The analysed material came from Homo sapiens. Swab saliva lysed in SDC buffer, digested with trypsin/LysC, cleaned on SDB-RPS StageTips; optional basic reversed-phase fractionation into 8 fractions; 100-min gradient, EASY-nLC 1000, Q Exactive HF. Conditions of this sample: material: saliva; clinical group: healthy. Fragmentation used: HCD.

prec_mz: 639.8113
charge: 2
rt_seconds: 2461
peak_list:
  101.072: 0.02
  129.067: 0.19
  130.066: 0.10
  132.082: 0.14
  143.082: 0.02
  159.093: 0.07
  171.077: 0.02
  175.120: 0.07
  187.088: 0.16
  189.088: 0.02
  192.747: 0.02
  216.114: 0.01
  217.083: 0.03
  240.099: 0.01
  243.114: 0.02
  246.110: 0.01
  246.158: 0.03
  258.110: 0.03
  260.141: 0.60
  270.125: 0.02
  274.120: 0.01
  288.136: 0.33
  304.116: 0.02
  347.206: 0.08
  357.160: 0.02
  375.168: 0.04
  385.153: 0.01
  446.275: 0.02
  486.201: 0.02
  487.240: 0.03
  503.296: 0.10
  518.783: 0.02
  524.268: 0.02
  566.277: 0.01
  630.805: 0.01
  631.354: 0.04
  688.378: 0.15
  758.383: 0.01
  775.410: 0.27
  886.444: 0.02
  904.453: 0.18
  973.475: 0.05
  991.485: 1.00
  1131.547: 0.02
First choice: TWSESGQGVTAR [0.99]
PTMs: none
Molecular formula: C53H83N17O20
Calculated mass: 1277.6000 Da
Error: +6.3 ppm
Matched intensity: 80%
Bond coverage: 10 of 11
Source protein: Immunoglobulin heavy constant alpha 1 (IGHA1, P01876)
Residues the ladder does not order: T1-W2
Interpreted peaks: imm(Q) (101.072), imm(W) (159.093), y1 (175.120), internal-SE-CO (189.088), internal-SE (217.083), y2 (246.158), a2 (260.141), b2-H2O (270.125), internal-WS (274.120), b2 (288.136), internal-SES (304.116), y3 (347.206), b3-H2O (357.160), b3 (375.168), y4 (446.275), b4-H2O (486.201), y10-H2O^2+ (487.240), y5 (503.296), p-H2O^2+ (630.805), y6 (631.354), y7 (688.378), y8-NH3 (758.383), y8 (775.410), y9-H2O (886.444), y9 (904.453), y10-H2O (973.475), y10 (991.485)